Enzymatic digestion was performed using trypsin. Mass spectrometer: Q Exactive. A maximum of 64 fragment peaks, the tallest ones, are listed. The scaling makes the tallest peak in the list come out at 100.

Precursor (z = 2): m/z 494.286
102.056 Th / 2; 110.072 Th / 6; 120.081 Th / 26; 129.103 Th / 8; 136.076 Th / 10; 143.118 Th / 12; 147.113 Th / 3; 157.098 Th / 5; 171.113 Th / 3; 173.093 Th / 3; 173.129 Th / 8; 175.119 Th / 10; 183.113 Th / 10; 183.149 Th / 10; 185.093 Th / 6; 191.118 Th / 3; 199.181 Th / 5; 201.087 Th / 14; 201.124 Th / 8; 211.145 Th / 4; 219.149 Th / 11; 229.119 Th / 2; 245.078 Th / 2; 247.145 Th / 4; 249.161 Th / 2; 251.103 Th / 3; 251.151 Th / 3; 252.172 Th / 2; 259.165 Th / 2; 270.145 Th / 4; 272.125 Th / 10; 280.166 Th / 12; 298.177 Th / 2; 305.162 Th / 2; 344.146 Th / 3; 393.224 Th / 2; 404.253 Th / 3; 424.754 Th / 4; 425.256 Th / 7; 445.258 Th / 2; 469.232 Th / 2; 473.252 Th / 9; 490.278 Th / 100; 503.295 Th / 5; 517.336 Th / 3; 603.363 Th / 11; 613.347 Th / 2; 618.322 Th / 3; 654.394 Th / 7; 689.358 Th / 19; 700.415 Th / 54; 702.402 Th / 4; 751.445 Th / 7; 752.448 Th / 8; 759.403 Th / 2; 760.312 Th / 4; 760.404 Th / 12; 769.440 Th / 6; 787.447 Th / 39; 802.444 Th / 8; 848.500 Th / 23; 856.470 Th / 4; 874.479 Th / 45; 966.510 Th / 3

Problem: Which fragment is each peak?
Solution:
| m/z | ion |
|---|---|
| 175.119 | y1 |
| 393.224 | y3 |
| 490.278 | y4 |
| 603.363 | y5 |
| 700.415 | y6 |
| 787.447 | y7 |
| 874.479 | y8 |
| 201.124 | b2 |
| 305.162 | y2-NH3 |
| 473.252 | y4-NH3 |
| 769.440 | y7-H2O |
| 856.470 | y8-H2O |
| 183.113 | b2-H2O |
| 270.145 | b3-H2O |
| 173.129 | a2 |
| 157.098 | internal-SP-CO |
| 183.149 | internal-PI-CO |
| 185.093 | internal-SP |
| 211.145 | internal-PI |
| 272.125 | internal-SSP |
| 280.166 | internal-SPI-H2O |
| 298.177 | internal-SPI |
| 120.081 | F immonium |

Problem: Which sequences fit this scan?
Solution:
1) ISSPIPAFR (near certain, 99%)
Another precursor seems to contribute: GIVEDYIADEAKR (3+, m/z 493.59): b2 171.113, y4 503.295, y5 618.322, y6 689.358, y7 802.444